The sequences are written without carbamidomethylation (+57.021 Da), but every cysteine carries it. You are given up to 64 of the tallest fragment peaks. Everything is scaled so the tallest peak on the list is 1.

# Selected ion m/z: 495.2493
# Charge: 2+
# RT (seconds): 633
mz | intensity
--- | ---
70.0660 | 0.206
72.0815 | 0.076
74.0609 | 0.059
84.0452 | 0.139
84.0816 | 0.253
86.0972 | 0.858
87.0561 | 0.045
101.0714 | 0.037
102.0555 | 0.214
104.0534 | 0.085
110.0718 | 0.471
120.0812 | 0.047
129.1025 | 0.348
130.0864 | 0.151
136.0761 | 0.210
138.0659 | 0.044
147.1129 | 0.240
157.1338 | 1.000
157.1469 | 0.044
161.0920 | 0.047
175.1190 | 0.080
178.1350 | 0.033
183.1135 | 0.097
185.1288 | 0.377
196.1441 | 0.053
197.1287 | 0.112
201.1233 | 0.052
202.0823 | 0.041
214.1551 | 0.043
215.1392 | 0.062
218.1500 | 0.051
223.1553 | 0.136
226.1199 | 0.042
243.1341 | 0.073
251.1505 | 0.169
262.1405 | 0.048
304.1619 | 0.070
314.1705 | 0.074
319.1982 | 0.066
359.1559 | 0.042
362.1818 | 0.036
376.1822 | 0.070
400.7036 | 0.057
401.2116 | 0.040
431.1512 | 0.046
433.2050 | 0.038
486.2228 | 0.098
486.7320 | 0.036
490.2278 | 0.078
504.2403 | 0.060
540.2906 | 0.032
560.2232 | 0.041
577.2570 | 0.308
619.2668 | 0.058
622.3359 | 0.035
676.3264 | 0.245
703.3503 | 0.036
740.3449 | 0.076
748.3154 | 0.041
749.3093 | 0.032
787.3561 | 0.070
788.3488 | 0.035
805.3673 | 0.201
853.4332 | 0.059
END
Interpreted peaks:
y1	147.11
y2	262.14
y3	376.18
y4	490.23
y5	577.26
y6	676.33
y7	805.37
b2	185.13
b3	314.17
y1-H2O	129.10
y1-NH3	130.09
y3-NH3	359.16
y7-H2O	787.36
y7-NH3	788.35
a2	157.13
precursor-NH3++	486.73
internal-SN	202.08
internal-LE-CO	215.14
internal-LE	243.13
internal-SNND	431.15
imm. V	72.08
imm. E-H2O	84.05
imm. K-NH3	84.08
imm. L/I	86.10
imm. N	87.06
imm. E	102.06
Best hit: ALEVSNNDK (confidence 99%)
Molecular formula: C40H68N12O17; Error: +1.5 ppm; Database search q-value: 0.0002; Neutral mass: 988.484 Da

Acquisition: The digestion used trypsin. Precursor fragmentation: HCD.